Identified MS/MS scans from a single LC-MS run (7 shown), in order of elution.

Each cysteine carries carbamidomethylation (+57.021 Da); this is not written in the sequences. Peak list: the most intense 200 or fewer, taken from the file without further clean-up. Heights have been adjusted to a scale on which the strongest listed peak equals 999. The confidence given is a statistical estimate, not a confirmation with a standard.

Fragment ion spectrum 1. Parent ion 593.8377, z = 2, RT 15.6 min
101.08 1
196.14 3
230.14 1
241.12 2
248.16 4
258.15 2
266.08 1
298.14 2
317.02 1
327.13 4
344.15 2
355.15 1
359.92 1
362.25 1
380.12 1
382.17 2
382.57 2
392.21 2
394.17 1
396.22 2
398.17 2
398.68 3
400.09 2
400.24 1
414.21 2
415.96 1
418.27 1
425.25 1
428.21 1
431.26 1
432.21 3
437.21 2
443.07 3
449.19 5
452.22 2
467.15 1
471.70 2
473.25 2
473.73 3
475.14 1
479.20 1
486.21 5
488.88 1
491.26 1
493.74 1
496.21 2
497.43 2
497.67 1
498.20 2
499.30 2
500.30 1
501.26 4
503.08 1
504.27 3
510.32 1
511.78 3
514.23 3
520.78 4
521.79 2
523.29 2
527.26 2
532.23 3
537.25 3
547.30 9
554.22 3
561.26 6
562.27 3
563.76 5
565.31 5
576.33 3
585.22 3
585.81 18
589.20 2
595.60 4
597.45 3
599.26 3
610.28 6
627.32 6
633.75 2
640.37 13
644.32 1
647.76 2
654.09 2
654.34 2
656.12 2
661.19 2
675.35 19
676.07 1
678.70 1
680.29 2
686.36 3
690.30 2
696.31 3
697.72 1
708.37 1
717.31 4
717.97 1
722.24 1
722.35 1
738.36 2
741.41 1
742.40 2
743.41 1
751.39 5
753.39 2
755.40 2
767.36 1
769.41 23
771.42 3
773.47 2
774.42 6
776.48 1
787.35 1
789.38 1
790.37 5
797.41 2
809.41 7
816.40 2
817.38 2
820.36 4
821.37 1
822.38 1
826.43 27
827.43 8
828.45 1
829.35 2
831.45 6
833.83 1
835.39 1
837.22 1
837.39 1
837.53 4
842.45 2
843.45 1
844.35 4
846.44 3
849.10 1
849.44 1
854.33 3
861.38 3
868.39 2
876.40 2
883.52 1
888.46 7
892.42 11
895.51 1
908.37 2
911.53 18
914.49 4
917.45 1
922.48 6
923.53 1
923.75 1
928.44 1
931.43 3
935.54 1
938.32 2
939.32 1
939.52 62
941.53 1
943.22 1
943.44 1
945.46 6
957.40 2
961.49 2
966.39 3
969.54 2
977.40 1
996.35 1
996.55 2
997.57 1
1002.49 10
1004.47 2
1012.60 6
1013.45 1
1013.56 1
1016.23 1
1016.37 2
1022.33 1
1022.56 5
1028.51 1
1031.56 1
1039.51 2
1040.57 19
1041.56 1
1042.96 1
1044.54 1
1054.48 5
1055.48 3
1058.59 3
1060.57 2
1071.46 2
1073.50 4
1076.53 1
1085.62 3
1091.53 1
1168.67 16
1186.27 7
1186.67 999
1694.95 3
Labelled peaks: y(2) (248.16), y(4) (418.27), y(5) (547.30), y(7) (773.47), b(3) (414.21), b(5) (640.37), b(6) (769.41), b(7) (826.43), b(8) (939.52), b(9) (1040.57), b(9)(2+) (520.78), y(8)-18 (883.52), b(7)-17 (809.41), b(9)-18 (1022.56), b(9)-18(2+) (511.78), a(2) (258.15), p (1186.67), b(7)+i (827.43), b(9)+i (1041.56)
ID: REQIIEGLTK
Assignment confidence: 90%
Theoretical neutral mass: 1185.6717 Da
Matched intensity: 71%
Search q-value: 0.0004
Order not fixed by the main ion series: R1-Q3

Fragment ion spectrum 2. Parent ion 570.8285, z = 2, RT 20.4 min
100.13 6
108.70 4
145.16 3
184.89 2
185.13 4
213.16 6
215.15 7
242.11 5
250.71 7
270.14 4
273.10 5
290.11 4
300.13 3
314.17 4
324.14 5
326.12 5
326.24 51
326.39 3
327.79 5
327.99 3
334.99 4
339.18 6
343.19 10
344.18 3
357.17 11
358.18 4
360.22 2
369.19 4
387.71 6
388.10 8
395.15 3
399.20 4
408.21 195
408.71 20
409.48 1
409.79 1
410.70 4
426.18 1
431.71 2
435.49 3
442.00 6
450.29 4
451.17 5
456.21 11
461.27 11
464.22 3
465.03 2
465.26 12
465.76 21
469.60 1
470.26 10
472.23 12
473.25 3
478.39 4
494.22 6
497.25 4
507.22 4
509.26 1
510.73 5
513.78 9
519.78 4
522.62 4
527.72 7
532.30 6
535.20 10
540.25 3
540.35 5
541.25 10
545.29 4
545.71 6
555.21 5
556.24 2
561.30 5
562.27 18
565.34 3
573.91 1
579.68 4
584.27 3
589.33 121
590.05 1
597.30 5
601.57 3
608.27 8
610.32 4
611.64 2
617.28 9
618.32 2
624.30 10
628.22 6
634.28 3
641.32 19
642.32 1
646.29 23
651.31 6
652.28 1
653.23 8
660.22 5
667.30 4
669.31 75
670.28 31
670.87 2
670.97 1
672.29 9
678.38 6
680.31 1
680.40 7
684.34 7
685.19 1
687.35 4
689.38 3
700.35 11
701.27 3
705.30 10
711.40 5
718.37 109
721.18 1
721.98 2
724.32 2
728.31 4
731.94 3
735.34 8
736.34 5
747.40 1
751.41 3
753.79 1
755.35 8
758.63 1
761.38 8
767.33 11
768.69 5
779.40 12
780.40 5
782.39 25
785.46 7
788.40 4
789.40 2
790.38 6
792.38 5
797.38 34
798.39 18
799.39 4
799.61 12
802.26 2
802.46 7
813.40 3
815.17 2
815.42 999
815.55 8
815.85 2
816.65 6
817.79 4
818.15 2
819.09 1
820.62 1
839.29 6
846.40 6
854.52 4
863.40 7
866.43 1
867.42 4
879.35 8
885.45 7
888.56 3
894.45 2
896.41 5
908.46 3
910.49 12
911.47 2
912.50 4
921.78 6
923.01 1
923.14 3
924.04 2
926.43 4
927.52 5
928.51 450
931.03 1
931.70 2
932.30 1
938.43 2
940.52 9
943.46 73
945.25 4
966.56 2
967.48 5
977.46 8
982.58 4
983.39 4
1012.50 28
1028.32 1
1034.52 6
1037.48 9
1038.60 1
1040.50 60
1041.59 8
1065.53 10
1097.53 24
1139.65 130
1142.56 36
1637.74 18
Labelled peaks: y(3) (360.22), y(4) (461.27), y(5) (532.30), y(6) (589.33), y(7) (718.37), y(8) (815.42), y(8)(2+) (408.21), y(9) (928.51), y(10) (1041.59), b(3) (326.24), b(7) (680.40), y(3)-17 (343.19), y(8)-18(2+) (399.20), y(9)-18 (910.49), y(9)-17 (911.47), y(8)(2+)+i (408.71)
ID: VILPEGATNVK
Assignment confidence: 99%
Theoretical neutral mass: 1139.6550 Da
Matched intensity: 59%
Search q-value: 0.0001
Order not fixed by the main ion series: N9-K11

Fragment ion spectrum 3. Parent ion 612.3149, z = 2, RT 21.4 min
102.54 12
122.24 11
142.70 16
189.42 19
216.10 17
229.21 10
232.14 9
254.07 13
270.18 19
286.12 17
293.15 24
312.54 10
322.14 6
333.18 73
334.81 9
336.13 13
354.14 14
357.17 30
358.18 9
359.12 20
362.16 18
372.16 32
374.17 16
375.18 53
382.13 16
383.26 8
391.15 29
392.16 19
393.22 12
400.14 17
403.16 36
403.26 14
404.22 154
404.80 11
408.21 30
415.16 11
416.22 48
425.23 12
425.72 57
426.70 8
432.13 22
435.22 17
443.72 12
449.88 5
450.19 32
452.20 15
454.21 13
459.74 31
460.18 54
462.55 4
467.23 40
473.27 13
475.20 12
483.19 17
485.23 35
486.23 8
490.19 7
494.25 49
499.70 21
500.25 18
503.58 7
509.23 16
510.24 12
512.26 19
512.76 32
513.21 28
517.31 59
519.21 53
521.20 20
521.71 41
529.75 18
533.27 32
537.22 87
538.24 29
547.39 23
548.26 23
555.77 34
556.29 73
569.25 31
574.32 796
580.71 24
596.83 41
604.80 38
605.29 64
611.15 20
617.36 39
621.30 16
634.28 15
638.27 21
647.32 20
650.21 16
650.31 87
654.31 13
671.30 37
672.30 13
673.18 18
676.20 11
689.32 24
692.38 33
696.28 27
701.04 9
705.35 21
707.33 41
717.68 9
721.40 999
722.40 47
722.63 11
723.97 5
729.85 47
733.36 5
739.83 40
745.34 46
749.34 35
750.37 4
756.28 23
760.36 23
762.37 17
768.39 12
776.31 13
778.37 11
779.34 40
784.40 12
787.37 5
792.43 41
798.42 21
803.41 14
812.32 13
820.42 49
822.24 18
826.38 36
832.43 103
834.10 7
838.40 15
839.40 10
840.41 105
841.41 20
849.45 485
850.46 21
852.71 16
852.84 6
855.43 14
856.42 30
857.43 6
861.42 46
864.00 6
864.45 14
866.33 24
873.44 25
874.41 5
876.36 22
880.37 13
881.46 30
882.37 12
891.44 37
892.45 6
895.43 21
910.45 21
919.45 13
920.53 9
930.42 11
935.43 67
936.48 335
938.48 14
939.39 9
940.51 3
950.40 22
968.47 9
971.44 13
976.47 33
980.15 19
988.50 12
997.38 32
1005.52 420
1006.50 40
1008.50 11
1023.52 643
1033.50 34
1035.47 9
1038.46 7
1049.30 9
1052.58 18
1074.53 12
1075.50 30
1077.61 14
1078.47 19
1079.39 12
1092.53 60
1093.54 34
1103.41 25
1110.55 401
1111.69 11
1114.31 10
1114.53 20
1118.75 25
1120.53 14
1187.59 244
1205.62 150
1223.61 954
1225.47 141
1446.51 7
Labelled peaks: y(2) (232.14), y(3) (333.18), y(4) (404.22), y(5) (517.31), y(6) (574.32), y(7) (721.40), y(8) (849.45), y(8)(2+) (425.23), y(9) (936.48), y(10) (1023.52), y(10)(2+) (512.26), y(11) (1110.55), y(11)(2+) (555.77), b(4) (375.18), b(6) (650.31), b(7) (707.33), b(8) (820.42), b(9) (891.44), y(8)-17 (832.43), y(8)-18(2+) (416.22), y(9)-17 (919.45), y(9)-18(2+) (459.74), y(10)-18 (1005.52), y(10)-17 (1006.50), y(11)-18 (1092.53), b(4)-18 (357.17), b(5)-18 (485.23), b(7)-18 (689.32), b(9)-18 (873.44), b(9)-17 (874.41), int SQ (216.10), b(4)-18+i (358.18), b(5)-18+i (486.23), y(7)+i (722.40), y(8)+i (850.46), b(9)+i (892.45), y(11)-18+i (1093.54)
ID: ISSSQFGLATGR
Assignment confidence: 99%
Theoretical neutral mass: 1222.6306 Da
Matched intensity: 52%
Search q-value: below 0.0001
Order not fixed by the main ion series: G11-R12

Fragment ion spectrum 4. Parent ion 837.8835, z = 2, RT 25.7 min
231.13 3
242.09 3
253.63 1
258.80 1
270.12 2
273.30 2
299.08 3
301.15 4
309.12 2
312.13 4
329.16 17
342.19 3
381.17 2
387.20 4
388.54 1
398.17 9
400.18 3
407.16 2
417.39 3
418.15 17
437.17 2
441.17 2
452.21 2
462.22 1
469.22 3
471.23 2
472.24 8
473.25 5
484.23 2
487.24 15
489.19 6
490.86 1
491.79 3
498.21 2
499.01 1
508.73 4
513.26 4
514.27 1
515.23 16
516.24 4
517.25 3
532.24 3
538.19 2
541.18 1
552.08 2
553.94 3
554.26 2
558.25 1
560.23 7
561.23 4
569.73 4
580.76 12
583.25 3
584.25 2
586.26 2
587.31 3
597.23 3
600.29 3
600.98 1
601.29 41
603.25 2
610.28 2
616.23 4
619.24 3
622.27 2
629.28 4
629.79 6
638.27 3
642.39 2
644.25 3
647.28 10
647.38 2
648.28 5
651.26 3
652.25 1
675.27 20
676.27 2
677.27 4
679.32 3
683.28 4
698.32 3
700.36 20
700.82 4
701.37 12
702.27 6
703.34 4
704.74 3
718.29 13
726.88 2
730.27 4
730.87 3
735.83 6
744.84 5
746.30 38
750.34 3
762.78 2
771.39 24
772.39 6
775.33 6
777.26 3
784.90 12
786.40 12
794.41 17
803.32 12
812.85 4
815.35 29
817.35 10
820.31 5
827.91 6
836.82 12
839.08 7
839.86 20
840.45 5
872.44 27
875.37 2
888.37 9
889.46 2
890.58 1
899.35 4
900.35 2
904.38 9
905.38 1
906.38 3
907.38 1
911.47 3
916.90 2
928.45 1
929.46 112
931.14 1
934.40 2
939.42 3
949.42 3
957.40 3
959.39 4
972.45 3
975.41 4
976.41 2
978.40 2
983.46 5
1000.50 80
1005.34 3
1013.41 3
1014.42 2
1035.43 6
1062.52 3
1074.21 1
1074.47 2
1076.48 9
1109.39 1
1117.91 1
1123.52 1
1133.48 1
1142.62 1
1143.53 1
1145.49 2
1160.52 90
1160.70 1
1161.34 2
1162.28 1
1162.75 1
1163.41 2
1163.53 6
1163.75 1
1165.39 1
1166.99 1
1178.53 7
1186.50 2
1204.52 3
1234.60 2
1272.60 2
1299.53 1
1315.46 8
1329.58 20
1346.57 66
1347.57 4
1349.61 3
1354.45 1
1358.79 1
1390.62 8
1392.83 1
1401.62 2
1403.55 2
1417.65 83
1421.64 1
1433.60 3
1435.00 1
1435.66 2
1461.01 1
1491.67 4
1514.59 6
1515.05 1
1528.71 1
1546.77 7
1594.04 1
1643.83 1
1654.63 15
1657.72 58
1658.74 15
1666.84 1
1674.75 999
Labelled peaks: y(4) (472.24), y(5) (601.29), y(6) (700.36), y(7) (771.39), y(8) (872.44), y(9) (929.46), y(10) (1000.50), y(11) (1160.52), y(13) (1417.65), y(14)(2+) (744.84), b(3) (329.16), b(4) (515.23), b(5) (675.27), b(6) (746.30), b(7) (803.32), b(8) (904.38), b(9) (975.41), b(10) (1074.47), y(10)-17 (983.46), y(12)-17 (1329.58), y(13)-17(2+) (700.82), b(9)-18 (957.40), b(12)-18 (1299.53), a(4) (487.24), a(5) (647.28), a(7) (775.33), p (1674.75), int AWC (418.15), int AAWC (489.19), a(5)+i (648.28), y(6)+i (701.37), b(8)+i (905.38), b(9)+i (976.41)
ID: WAAWCAGTAVENNPK
Assignment confidence: 99%
Theoretical neutral mass: 1673.7620 Da
Matched intensity: 71%
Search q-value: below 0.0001
Order not fixed by the main ion series: N12-K15

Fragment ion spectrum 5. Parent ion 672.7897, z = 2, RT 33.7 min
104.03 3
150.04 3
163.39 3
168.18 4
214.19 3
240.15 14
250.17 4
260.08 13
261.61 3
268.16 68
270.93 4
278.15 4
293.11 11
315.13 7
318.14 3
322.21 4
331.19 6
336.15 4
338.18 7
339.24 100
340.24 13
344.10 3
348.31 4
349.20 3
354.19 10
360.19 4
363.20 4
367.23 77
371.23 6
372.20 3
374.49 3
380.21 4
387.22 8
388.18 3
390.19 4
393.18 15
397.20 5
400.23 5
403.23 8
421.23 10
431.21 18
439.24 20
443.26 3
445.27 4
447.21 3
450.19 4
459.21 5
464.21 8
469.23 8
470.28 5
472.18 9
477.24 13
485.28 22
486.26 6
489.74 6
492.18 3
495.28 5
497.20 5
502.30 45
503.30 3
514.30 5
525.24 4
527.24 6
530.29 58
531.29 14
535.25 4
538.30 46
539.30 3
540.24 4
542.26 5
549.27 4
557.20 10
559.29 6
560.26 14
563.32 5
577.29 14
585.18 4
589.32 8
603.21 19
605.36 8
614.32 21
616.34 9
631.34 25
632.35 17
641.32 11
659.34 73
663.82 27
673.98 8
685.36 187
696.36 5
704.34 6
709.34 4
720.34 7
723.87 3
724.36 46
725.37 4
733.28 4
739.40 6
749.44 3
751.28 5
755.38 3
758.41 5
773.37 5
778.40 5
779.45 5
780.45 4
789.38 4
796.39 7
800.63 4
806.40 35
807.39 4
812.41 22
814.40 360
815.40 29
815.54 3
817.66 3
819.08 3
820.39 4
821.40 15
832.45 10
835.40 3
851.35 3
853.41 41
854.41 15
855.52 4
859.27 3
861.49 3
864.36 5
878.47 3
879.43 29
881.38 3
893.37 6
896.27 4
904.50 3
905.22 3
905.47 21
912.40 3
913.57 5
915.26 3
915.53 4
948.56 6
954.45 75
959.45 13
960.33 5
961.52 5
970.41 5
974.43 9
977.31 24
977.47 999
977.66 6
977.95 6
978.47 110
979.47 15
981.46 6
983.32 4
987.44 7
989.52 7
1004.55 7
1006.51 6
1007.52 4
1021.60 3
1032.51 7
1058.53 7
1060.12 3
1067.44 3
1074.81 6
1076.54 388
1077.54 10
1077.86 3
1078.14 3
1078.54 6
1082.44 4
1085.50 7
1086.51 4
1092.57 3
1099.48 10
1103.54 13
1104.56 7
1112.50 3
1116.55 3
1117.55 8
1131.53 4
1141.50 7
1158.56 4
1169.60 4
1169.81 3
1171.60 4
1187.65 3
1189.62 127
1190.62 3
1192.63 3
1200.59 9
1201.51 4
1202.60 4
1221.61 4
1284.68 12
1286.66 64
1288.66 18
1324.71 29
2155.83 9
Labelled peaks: y(2) (278.15), y(3) (393.18), y(4) (464.21), y(5) (577.29), y(6) (724.36), y(7) (853.41), y(8) (954.45), y(9) (1085.50), b(3) (260.08), b(5) (492.18), b(8) (881.38), b(10) (1067.44), y(5)-18 (559.29), y(5)-17 (560.26), y(7)-18 (835.40), b(6)-18 (603.21), y(6)+i (725.37), y(7)+i (854.41), y(9)+i (1086.51)
ID: SGDMTEFLADMK
Assignment confidence: 90%
Theoretical neutral mass: 1343.5737 Da
Matched intensity: 7%
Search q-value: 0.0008
Order not fixed by the main ion series: S1-D3, M11-K12
Probable second peptide in the scan: GPLVYEFVTYR [z=2] - b(4) (367.23), b(5) (530.29), y(4) (538.30), b(6) (659.34), y(5) (685.36), b(7) (806.40), y(6) (814.40), b(8) (905.47), y(7) (977.47), b(9) (1006.51), y(8) (1076.54), y(9) (1189.62), y(10) (1286.66)

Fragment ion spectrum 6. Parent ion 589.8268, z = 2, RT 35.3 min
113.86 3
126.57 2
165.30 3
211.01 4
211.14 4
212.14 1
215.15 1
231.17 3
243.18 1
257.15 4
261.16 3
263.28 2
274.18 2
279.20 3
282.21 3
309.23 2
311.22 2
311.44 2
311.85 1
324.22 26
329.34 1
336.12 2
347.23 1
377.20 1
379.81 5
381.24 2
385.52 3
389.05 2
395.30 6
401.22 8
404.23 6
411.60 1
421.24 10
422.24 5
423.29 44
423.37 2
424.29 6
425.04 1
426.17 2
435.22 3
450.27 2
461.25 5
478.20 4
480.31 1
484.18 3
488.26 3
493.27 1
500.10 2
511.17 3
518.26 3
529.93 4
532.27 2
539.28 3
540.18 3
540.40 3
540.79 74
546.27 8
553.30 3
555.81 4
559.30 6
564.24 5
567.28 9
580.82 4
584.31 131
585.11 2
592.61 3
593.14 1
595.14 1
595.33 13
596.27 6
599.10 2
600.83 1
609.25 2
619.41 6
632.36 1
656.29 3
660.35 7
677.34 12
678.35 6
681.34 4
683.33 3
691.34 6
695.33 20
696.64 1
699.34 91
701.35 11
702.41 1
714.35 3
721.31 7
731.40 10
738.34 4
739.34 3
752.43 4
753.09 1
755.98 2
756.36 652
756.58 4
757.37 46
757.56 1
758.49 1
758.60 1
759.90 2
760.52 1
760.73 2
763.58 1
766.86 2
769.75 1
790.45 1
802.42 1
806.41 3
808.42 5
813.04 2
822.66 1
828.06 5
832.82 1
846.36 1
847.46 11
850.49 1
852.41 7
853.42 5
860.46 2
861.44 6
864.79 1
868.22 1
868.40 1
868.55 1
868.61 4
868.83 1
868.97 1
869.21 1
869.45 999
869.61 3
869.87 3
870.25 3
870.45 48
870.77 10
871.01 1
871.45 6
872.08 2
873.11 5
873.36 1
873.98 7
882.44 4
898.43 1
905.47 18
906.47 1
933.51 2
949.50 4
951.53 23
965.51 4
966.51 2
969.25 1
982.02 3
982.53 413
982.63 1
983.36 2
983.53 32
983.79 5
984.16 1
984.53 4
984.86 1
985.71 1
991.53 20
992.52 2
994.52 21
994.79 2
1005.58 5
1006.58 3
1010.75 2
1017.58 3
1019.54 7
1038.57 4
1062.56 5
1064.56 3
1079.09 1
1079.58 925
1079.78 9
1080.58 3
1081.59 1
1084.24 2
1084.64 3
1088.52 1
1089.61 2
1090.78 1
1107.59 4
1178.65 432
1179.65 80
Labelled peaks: y(2) (274.18), y(4) (584.31), y(5) (699.34), y(6) (756.36), y(7) (869.45), y(7)(2+) (435.22), y(8) (982.53), y(9) (1079.58), b(4) (423.29), b(8) (905.47), y(3)-17 (404.23), y(4)-17 (567.28), y(7)-17 (852.41), y(8)-17 (965.51), y(9)-17 (1062.56), a(4) (395.30), p-18(2+) (580.82), p (1178.65), int PIL (324.22), int DYF (426.17), b(4)+i (424.29), y(6)+i (757.37), y(7)-17+i (853.42), b(8)+i (906.47), y(8)-17+i (966.51), y(8)+i (983.53), y(8)+2i (984.53), y(9)+i (1080.58), y(9)+2i (1081.59), p+i (1179.65)
ID: VPILGDYFVR
Assignment confidence: 99%
Theoretical neutral mass: 1177.6495 Da
Matched intensity: 86%
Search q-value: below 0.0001
Order not fixed by the main ion series: Y7-F8, V9-R10

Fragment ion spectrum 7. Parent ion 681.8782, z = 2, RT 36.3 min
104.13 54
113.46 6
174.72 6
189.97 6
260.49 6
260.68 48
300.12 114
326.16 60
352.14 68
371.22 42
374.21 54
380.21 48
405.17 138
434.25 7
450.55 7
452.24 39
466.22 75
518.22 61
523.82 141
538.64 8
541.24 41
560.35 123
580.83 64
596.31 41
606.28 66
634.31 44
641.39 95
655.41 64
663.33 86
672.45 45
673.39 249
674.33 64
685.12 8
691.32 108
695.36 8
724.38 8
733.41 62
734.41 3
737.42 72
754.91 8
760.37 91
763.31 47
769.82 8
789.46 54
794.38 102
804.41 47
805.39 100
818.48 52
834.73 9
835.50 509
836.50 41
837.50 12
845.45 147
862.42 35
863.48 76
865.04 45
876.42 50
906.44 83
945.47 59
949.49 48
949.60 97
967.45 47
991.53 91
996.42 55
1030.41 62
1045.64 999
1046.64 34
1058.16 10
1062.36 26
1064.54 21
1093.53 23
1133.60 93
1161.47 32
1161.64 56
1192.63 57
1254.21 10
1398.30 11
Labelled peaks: y(6) (672.45), y(7) (835.50), y(9) (1045.64), y(10)(2+) (580.83), b(6) (691.32), b(7) (804.41), y(6)-17 (655.41), y(7)-17 (818.48), b(3)-18 (300.12), a(6) (663.33), int PIY (374.21), y(7)+i (836.50), y(7)+2i (837.50), y(9)+i (1046.64)
ID: TTDPIYLGTLLR
Assignment confidence: 90%
Theoretical neutral mass: 1361.7555 Da
Matched intensity: 40%
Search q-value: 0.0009
Order not fixed by the main ion series: P4-I5, G8-R12

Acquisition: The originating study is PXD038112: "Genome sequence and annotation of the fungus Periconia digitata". Species: Periconia digitata. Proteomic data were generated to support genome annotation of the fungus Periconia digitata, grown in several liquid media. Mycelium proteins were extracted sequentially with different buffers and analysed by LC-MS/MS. Experimental condition: strain: Y3 (CNCM I-4278); material: mycelium. Protein digestion was performed with trypsin. Analysis was carried out on timsTOF Pro.